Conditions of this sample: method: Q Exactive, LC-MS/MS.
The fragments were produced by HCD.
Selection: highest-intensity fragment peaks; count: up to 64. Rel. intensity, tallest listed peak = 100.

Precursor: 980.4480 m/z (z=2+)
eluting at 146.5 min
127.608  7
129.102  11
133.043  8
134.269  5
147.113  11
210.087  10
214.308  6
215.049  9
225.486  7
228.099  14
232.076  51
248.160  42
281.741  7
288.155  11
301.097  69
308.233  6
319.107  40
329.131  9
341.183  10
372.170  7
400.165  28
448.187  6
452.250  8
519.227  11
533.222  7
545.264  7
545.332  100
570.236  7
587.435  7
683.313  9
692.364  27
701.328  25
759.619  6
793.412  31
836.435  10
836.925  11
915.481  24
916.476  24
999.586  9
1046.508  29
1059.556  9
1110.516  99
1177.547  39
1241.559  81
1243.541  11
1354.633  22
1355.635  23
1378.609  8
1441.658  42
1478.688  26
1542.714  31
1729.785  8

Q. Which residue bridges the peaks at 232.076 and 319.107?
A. The gap equals 87.031 and corresponds to serine (S), which has a residue mass of 87.032.

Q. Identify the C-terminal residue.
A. Lysine [K].

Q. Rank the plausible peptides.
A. AC[Carbamidomethyl]SVTSLMMGETM[Oxidation]PSITK
Confidence: 99%

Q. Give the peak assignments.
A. 129.10 -> y1-H2O, 133.04 -> immonium C(cam), 147.11 -> y1, 232.08 -> b2, 248.16 -> y2, 288.16 -> int(SVT), 301.10 -> b3-H2O, 319.11 -> b3, 400.17 -> b4-H2O, 448.19 -> int(C[Carbamidomethyl]SVT), 519.23 -> b5, 545.33 -> y5, 692.36 -> y6, 701.33 -> b7-H2O, 793.41 -> y7, 915.48 -> y9-CH4SO, 916.48 -> y9-CH4SO 13C, 1110.52 -> y10, 1241.56 -> y11, 1354.63 -> y12, 1355.64 -> y12 13C, 1441.66 -> y13, 1542.71 -> y14

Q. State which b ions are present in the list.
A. b2, b3 and b5.